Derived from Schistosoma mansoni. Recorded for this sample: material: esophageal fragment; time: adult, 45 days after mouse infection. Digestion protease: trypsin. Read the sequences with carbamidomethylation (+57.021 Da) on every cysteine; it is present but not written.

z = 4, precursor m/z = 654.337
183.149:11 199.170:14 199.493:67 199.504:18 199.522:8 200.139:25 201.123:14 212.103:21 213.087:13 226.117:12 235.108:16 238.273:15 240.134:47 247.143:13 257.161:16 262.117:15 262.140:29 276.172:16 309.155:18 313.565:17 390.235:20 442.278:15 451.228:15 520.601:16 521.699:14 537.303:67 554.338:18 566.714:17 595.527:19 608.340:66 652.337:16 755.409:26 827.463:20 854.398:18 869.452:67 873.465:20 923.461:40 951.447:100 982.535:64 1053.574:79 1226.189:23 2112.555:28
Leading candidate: GNLPNCLRYFPTQALNFAFKDK [90%]
PTMs: only the fixed ones
Monoisotopic mass: 2613.3162 Da
Bond coverage: 8 of 21
Residues whose order the peaks leave open: G1-Q13, D21-K22
Assigned peaks:
262.14 y2
390.24 y3
537.30 y4
608.34 y5
755.41 y6
869.45 y7
982.54 y8
1053.57 y9
257.16 a3